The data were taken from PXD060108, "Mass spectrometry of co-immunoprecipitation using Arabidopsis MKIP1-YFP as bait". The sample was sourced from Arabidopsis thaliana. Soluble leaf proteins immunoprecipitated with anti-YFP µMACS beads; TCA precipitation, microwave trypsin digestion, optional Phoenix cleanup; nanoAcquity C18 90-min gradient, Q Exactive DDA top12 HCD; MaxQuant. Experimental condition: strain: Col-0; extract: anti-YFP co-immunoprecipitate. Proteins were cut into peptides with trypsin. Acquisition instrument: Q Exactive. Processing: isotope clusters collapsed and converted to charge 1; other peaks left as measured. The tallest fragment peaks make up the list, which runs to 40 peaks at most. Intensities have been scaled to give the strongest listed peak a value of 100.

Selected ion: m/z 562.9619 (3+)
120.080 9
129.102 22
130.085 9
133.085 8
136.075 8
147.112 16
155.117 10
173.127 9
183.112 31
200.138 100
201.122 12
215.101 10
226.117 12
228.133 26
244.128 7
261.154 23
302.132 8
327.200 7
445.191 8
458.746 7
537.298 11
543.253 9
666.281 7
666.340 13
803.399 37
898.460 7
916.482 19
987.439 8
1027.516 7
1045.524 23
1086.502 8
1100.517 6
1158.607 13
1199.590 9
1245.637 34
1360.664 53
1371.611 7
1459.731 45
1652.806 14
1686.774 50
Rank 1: NLVDSLELHEYINK 0.99
Chemical formula: C75H119N19O25 | Bond coverage: 11 of 13 | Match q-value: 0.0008 | Measured neutral mass: 1685.864 Da | Residues whose order the peaks leave open: N1-L2, Y11-I12
Peak identities: {"y1": 147.112, "y2": 261.154, "y4": 537.298, "y5": 666.340, "y6": 803.399, "y7": 916.482, "y7++": 458.746, "y8": 1045.524, "y9": 1158.607, "y10": 1245.637, "y11": 1360.664, "y12": 1459.731, "b2": 228.133, "b3": 327.200, "y1-H2O": 129.102, "y1-NH3": 130.085, "y2-NH3": 244.128, "y8-H2O": 1027.516, "a2": 200.138, "internal SL-CO": 173.127, "internal SL-H2O": 183.112, "internal SL": 201.122, "internal VD": 215.101, "internal VDS": 302.132, "internal DSLE": 445.191, "internal LHEY": 543.253, "imm Y": 136.075}